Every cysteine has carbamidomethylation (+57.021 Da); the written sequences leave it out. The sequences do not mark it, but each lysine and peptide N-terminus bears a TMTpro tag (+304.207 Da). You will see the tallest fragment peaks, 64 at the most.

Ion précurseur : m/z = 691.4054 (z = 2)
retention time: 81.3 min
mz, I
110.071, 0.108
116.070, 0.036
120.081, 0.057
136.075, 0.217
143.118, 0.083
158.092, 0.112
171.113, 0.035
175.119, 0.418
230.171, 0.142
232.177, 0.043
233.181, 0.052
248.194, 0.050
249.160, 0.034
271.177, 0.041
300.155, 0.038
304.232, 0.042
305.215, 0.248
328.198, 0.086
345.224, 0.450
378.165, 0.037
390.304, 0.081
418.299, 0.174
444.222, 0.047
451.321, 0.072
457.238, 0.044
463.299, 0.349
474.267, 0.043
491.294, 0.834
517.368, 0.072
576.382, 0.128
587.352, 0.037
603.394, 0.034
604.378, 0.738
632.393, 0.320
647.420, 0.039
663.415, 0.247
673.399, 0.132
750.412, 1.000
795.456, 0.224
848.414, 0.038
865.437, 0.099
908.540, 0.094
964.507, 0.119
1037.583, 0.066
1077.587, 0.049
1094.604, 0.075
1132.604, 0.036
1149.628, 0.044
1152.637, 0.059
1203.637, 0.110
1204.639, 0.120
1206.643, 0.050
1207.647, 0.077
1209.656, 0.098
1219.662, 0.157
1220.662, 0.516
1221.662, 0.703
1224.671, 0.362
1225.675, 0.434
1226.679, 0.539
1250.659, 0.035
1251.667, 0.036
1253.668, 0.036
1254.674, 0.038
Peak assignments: 175.119 -> y1 +R, 345.224 -> y3 +GI, 474.267 -> y4 +E, 587.352 -> y5 +L, 750.412 -> y6 +Y, 865.437 -> y7 +D, 964.507 -> y8 +V, 418.299 -> b1 +L, 517.368 -> b2 +V, 632.393 -> b3 +D, 795.456 -> b4 +Y, 908.540 -> b5 +L, 1037.583 -> b6 +E, 1094.604 -> b7 +G, 158.092 -> y1-NH3, 271.177 -> y2-NH3, 328.198 -> y3-NH3, 457.238 -> y4-NH3, 848.414 -> y7-NH3, 390.304 -> a1, 300.155 -> int. LEG, 378.165 -> int. VDY, 136.075 -> immonium Y, 305.215 -> whole tag
What it could be:
1. LVDYLEGIR: 99%
Modifications: only the fixed ones; Calculated mass: 1380.7938 Da; Precursor mass error: +1.8 ppm; Protein match: Cytochrome c oxidase assembly factor 7 (COA7, Q96BR5); Residues: 40-48; Precursor neutral mass: 1380.796 Da; Stretches of unproven order: none

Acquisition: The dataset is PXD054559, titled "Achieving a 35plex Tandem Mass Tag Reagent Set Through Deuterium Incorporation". The sample material stems from Homo sapiens. Protein cleavage by trypsin. The method of fragmentation was HCD.